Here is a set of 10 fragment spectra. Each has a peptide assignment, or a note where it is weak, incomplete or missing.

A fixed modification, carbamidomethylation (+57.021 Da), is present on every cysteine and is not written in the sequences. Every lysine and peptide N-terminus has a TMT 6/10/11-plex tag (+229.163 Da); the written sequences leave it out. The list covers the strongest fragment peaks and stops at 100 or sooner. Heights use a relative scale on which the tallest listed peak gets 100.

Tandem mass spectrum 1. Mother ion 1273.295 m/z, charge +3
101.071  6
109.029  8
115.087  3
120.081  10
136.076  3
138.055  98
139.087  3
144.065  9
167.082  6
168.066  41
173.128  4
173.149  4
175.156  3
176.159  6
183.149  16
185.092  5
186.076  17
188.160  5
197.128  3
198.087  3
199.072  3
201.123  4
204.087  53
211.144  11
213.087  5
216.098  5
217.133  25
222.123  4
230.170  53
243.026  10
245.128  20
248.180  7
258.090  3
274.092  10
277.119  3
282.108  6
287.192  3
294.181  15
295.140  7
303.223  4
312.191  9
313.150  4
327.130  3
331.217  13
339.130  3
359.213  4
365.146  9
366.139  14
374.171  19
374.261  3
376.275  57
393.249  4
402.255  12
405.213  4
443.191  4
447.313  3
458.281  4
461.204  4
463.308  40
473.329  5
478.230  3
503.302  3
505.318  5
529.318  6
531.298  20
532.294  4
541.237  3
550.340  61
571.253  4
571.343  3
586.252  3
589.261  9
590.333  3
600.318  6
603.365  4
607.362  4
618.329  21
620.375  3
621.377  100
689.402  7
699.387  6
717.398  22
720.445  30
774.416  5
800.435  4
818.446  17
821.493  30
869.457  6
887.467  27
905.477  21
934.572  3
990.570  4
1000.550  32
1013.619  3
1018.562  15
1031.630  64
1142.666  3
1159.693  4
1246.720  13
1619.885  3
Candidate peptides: no confident match
Measured neutral mass: 3816.863 Da

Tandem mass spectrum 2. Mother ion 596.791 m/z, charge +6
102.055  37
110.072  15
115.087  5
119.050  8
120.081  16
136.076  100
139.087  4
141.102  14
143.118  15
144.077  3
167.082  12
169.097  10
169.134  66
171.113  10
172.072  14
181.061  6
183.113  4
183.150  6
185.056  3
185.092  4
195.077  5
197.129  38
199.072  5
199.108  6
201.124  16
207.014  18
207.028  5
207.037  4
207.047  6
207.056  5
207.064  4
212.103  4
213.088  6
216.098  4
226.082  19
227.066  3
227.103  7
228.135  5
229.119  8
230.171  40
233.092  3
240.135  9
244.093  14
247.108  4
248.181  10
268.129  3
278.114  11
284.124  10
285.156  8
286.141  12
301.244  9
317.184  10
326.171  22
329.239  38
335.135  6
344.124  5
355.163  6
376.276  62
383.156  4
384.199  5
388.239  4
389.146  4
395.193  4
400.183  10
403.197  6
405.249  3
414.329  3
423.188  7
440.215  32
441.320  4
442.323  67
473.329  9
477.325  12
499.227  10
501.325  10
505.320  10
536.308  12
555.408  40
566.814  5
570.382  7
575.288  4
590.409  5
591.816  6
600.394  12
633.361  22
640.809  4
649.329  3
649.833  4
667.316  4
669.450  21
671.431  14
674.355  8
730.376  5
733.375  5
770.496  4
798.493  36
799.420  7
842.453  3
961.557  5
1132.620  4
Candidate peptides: unknown
Measured neutral mass: 3574.702 Da

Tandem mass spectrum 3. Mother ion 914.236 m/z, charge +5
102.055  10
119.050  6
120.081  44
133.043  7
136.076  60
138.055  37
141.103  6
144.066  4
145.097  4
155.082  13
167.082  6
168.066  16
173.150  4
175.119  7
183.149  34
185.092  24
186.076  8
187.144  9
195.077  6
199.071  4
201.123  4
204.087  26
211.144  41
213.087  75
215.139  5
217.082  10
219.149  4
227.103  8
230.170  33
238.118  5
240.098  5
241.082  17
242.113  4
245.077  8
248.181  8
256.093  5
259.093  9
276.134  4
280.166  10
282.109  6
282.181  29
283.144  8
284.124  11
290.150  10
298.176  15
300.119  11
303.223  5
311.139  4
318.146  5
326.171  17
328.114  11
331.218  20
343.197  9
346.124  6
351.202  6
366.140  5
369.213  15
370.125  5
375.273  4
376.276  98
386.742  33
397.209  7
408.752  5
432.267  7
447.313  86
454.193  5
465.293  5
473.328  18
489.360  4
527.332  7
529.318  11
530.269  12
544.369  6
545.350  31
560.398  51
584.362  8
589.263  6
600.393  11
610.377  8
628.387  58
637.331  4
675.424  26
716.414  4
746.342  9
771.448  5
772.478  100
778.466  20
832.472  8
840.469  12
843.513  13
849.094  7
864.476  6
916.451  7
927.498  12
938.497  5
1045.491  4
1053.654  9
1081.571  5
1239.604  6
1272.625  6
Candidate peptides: unassigned
Measured neutral mass: 4566.144 Da

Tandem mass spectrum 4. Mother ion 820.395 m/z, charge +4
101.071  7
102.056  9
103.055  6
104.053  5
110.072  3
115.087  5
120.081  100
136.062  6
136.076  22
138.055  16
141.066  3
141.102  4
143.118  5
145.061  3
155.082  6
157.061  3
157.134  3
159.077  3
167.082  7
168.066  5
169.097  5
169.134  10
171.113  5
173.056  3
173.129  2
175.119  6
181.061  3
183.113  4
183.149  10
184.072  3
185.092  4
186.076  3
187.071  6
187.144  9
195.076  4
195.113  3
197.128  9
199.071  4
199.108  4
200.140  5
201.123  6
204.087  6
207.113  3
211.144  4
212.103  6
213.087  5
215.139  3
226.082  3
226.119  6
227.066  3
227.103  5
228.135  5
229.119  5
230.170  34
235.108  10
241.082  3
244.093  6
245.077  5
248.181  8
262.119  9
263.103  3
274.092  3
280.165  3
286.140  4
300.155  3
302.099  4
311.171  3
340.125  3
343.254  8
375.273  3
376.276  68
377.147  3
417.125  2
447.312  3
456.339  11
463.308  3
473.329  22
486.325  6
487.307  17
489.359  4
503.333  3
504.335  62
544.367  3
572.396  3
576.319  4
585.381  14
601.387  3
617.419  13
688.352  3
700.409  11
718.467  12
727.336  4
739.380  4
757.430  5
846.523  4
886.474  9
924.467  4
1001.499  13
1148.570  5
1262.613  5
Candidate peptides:
1. LLEDGEDFNLGDALDSSNS[Phospho]MQTIQK 40%
2. LLEDGEDFNLGDALDS[Phospho]SNSMQTIQK 30%
3. LLEDGEDFNLGDALDSS[Phospho]NSMQTIQK 30%
Too few site-determining ions to place the modification firmly.
Source protein: Keratin, type I cytoskeletal 18 (KRT18, P05783)
Protein's organism: Homo sapiens
Measured neutral mass: 3277.551 Da
Ion assignments, taking the likeliest candidate: imm Q (101.071); imm E (102.056); imm M (104.053); imm F (120.081); internal LG-CO (143.118); internal DG-CO (145.061); internal GE-CO (159.077); internal LG (171.113); internal DG (173.056); internal GE (187.071); internal TI-CO (187.144); internal TI-H2O (197.128); internal NL-CO (200.140); internal LD-CO (201.123); internal TI (215.139); internal ED-H2O (227.066); internal NL (228.135); internal LD (229.119); intact tag (230.170); internal DF-CO (235.108); internal GDA (244.093); internal ED (245.077); internal FN (262.119); internal DF (263.103); internal LGD (286.140); internal DAL (300.155); internal EDG (302.099); b1 (343.254); y1 (376.276); internal DFN (377.147); internal DGED (417.125); b2 (456.339); y2-H2O (486.325); y2-NH3 (487.307); y2 (504.335); b3 (585.381); y3 (617.419); b4 (700.409); y4 (718.467); b5 (757.430); y5 (846.523); b6 (886.474); b7 (1001.499); b8 (1148.570); b9 (1262.613)

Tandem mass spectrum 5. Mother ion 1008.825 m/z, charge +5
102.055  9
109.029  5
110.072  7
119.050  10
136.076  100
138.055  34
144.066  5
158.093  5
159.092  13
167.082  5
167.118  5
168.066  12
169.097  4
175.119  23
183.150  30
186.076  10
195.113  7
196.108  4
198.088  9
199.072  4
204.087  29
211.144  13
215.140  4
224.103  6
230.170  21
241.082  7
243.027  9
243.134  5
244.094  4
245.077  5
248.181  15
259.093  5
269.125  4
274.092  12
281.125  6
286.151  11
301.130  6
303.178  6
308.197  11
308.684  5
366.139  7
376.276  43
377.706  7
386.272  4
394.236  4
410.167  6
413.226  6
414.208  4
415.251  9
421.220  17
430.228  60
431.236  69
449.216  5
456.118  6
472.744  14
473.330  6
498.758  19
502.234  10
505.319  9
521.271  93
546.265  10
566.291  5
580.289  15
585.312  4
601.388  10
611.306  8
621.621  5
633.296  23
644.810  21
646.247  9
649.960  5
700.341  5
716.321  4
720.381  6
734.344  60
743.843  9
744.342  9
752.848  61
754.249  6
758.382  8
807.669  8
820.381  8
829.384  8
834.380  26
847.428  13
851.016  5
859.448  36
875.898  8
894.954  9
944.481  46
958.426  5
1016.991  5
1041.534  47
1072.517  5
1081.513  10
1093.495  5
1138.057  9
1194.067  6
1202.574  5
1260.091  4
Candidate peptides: not identified
Measured neutral mass: 5039.089 Da

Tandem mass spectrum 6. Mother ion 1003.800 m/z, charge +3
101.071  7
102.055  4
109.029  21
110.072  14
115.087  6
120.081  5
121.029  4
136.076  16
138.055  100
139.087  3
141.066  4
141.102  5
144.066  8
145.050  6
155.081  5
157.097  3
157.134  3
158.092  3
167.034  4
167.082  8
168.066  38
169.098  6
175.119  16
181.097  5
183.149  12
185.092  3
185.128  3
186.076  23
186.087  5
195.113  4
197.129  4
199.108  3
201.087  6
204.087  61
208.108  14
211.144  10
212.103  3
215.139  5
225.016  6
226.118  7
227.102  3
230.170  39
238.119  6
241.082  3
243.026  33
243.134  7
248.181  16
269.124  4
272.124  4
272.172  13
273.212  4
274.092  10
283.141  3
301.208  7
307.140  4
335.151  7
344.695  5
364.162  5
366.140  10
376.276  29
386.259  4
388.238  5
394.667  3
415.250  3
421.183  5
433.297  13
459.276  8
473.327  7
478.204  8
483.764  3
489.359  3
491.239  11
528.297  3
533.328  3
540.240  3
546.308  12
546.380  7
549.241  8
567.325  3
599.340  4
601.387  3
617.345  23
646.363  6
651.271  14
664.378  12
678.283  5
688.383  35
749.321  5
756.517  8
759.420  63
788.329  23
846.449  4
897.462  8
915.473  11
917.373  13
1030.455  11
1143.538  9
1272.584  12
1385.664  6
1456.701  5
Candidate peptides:
1. ASASAAASS[Phospho]PAGGGAEALELLEHCGVCR isolated at M+1 98%
Molecular formula: C117[13C]4H200N36[15N]O46PS2
Source protein: Transcription intermediary factor 1-beta (TRIM28, Q13263)
Protein's organism: Homo sapiens
Measured neutral mass: 3008.378 Da (M+1 peak)
Ion assignments: imm E (102.055); imm H (110.072); y1-NH3 (158.092); y1 (175.119); internal AGG (186.087); internal PAG (226.118); intact tag (230.170); internal AEA (272.124); a1 (273.212); internal PAGG (283.141); b1 (301.208); y2 (335.151); b2 (388.238); y6^2 (394.667); b3 (459.276); y4 (491.239); b4-H2O (528.297); b4 (546.308); b5-H2O (599.340); b5 (617.345); y5 (651.271); b6 (688.383); b7 (759.420); y6 (788.329); b8 (846.449); b9-H3PO4 (915.473); y7 (917.373); y8 (1030.455); y9 (1143.538); y10 (1272.584); y11 (1385.664); y12 (1456.701)

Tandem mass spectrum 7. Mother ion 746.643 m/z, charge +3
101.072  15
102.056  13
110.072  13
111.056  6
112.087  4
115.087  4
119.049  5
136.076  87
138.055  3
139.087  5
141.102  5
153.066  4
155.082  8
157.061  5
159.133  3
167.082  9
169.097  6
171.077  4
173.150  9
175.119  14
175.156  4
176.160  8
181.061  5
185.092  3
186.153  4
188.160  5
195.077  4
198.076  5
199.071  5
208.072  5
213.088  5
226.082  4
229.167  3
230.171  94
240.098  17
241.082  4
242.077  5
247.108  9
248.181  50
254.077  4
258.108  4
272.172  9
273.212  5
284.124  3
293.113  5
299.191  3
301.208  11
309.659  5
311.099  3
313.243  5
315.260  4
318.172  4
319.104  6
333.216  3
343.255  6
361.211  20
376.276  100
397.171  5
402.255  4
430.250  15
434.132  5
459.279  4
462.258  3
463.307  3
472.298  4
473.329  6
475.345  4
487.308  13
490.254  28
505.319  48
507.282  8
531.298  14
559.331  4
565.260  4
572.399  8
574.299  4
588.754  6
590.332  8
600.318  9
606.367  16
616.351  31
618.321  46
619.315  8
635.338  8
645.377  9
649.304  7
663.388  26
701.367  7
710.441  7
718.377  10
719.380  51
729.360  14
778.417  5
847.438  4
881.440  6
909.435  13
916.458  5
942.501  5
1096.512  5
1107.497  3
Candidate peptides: unidentified
Measured neutral mass: 2236.907 Da

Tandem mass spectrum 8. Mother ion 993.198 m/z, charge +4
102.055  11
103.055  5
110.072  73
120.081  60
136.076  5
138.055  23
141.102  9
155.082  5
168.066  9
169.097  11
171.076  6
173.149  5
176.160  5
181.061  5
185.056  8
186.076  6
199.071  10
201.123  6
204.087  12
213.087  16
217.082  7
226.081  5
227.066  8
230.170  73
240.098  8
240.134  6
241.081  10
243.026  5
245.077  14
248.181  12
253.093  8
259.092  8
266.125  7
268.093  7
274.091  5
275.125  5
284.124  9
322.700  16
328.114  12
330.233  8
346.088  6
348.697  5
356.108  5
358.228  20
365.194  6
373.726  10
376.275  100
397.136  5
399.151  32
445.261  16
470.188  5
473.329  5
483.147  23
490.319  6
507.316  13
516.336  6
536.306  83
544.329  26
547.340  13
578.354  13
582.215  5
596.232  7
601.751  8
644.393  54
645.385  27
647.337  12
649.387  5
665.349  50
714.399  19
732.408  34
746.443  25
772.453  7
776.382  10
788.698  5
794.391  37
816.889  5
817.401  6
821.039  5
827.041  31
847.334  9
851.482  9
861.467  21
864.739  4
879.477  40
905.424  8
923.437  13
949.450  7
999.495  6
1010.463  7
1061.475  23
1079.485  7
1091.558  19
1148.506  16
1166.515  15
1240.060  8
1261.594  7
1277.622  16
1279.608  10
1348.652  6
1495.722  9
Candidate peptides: no reliable match
Measured neutral mass: 3968.763 Da

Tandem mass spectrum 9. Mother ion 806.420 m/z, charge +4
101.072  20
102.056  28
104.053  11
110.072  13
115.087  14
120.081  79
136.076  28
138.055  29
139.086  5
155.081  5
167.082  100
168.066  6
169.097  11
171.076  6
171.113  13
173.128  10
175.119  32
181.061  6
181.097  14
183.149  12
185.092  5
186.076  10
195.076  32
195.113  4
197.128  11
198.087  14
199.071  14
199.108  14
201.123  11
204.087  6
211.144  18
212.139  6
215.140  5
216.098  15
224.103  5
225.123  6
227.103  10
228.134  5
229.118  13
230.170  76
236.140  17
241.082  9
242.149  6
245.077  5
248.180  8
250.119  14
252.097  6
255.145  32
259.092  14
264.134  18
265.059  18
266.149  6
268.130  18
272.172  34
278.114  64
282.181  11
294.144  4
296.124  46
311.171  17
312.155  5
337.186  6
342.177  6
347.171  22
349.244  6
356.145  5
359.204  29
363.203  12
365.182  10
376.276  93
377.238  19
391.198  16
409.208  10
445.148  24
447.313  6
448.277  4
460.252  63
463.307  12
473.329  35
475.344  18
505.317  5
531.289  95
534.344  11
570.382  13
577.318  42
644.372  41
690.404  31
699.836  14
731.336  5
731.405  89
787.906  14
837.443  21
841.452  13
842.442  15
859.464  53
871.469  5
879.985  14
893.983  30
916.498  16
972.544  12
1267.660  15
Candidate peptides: none found
Measured neutral mass: 3221.651 Da

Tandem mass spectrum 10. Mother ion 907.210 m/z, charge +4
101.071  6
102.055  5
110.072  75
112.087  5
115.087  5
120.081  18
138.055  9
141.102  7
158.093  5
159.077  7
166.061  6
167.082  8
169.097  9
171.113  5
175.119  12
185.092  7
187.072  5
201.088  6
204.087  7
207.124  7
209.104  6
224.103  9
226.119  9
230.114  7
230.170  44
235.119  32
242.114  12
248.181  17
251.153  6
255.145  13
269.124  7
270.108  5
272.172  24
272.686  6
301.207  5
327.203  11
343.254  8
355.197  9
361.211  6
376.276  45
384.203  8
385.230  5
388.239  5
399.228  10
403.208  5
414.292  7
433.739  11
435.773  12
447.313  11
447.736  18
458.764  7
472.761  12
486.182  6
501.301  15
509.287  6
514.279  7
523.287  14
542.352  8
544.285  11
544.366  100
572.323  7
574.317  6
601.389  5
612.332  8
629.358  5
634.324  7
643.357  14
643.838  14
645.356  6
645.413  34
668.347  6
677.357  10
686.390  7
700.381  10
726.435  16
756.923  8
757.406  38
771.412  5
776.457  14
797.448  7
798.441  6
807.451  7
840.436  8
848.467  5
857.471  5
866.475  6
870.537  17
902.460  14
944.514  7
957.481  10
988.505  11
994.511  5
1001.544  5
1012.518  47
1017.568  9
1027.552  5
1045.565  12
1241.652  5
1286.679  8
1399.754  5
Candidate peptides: unassigned
Measured neutral mass: 3624.811 Da

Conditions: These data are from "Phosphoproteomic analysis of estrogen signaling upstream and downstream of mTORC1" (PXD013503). organism=Homo sapiens. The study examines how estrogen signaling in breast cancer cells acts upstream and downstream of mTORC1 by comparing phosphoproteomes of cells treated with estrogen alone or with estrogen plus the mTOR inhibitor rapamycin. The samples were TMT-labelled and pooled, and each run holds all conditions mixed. The measurements were made on Q Exactive.